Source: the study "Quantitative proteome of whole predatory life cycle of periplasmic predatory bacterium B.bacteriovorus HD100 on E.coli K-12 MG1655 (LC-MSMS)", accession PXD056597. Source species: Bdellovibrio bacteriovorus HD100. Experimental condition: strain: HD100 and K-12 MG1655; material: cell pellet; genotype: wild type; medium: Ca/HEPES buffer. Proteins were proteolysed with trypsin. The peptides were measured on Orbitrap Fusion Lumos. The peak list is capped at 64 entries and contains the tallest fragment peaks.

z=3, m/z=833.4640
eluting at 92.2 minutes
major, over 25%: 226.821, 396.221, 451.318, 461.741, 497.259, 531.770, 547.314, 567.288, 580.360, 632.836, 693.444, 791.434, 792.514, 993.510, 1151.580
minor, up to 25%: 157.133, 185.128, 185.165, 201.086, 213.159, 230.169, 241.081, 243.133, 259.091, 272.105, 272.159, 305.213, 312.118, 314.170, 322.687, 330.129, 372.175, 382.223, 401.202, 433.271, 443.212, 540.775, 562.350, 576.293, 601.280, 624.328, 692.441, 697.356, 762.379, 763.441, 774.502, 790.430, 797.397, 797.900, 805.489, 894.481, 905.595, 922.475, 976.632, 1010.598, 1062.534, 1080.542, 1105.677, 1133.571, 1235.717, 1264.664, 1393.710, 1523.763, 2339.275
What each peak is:
internal AI-28 157.13
internal AI 185.13
internal LV-28 185.17
internal EA 201.09
internal LV 213.16
internal EE-18 241.08
internal IE 243.13
internal EE 259.09
internal SAI 272.16
tag ion 305.21
internal EEA-18 312.12
internal AIE 314.17
internal EEA 330.13
internal IEE 372.18
internal SAIE 401.20
b1 433.27
internal AIEE 443.21
y1 451.32
b2 547.31
y2-18 562.35
y2 580.36
y3 693.44
a4 763.44
y4-18 774.50
b4 791.43
y4 792.51
a5 894.48
y5 905.60
b5 922.48
y6 976.63
b6 993.51
b7-18 1062.53
b7 1080.54
y7 1105.68
b8-18 1133.57
b8 1151.58
b9 1264.66
b10 1393.71
Likeliest peptide: [TMTpro]-QNPFMASAIEEALVLEK[TMTpro] (99%)
Modified residues: a TMTpro tag on the N-terminus and a TMTpro tag on K17 | Formula: C100[13C]14H186N22[15N]4O33S | Bonds covered: 15 of 16 | Protein: Adventurous gliding motility protein U (Bd2374, Q6MKL4) | Organism: Bdellovibrio bacteriovorus | Precursor neutral mass: 2497.370 Da